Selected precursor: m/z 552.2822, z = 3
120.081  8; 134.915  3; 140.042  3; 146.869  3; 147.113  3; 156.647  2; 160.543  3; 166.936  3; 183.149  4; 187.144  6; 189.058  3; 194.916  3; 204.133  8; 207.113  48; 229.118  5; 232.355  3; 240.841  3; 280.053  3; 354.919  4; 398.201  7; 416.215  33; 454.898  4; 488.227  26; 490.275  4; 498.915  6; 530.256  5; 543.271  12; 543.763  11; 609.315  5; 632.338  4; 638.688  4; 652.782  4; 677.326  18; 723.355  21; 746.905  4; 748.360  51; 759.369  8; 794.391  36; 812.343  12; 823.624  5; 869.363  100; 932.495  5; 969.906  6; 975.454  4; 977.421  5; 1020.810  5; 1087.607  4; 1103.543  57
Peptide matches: {"GHFGPINALAFNPDGK": 0.99}
Modified residues: none
Calculated mass: 1653.8263 Da
Explained intensity: 34%
Bond coverage: 9 of 15
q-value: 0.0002
Measured neutral mass: 1653.825 Da
Peak labels:
imm F: 120.081
y1: 147.113
y2: 204.133
y4-H2O: 398.201
y4: 416.215
y5: 530.256
b6: 609.315
y6: 677.326
b7: 723.355
y7: 748.360
b8: 794.391
y9: 932.495

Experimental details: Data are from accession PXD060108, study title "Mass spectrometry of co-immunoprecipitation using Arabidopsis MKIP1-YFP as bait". This sample is of Arabidopsis thaliana origin. Soluble leaf proteins immunoprecipitated with anti-YFP µMACS beads; TCA precipitation, microwave trypsin digestion, optional Phoenix cleanup; nanoAcquity C18 90-min gradient, Q Exactive DDA top12 HCD; MaxQuant. Sample details: strain: Col-0; extract: anti-YFP co-immunoprecipitate. Protein cleavage by trypsin. Which instrument? Q Exactive. Multiply charged fragments may be listed at their singly charged m/z, since the data were charge-deconvoluted.